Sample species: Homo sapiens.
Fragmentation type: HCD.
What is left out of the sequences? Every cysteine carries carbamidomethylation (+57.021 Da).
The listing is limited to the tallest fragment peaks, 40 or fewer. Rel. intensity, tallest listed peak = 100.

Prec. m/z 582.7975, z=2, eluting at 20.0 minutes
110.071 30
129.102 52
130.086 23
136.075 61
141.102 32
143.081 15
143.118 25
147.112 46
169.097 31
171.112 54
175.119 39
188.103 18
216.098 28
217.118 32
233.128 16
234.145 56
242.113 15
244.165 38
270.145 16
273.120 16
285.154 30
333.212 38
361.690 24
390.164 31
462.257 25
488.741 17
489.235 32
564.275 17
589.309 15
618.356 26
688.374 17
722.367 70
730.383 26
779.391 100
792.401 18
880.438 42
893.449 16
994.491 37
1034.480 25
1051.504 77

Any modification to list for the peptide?
None.

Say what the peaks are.
y1 (147.112) | y2 (234.145) | y3 (333.212) | y4 (462.257) | y6 (722.367) | y6^2 (361.690) | y7 (779.391) | y8 (880.438) | y10 (1051.504) | b2 (171.112) | b3 (285.154) | y1-18 (129.102) | y1-17 (130.086) | y2-17 (217.118) | y9-18^2 (488.741) | y9-17^2 (489.235) | y10-17 (1034.480) | a2 (143.118) | internal NT-28 (188.103) | internal NT (216.098) | internal GNT (273.120) | internal PYE (390.164) | immonium Y (136.075)

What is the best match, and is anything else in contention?
IGNTGPYEVSK
Chance of being right: 99%

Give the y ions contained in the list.
y1, y2, y3, y4, y6, y7, y8 and y10.

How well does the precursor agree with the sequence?
Against the calculated m/z of 582.7984, the error is -1.5 ppm.